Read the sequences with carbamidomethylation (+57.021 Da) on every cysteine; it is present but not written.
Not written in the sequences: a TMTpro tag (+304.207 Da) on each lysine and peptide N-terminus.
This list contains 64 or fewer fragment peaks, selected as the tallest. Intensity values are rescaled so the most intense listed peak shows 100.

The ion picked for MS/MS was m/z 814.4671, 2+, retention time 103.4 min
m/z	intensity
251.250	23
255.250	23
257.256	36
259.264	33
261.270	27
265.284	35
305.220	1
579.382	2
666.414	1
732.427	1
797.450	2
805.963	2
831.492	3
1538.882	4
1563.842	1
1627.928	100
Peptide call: ALENVMSGKA - 0.90
Error: -3.9 ppm
Intensity explained: 5%
Observed mass: 1626.920 Da
Fragment annotation: y3 at 579.382; y4 at 666.414; b4 at 732.427; y5 at 797.450; precursor-NH3++ at 805.963; b5 at 831.492; b9 at 1538.882

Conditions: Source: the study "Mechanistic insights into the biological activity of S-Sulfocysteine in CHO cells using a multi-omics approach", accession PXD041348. Derived from Cricetulus griseus. The sample: run type: fraction series; strain: CHO-K1 GS; material: cells; extract: tryptic peptides, high pH reversed-phase fraction; fraction: fraction 3. The protease used was trypsin. Note that the instrument was timsTOF Pro.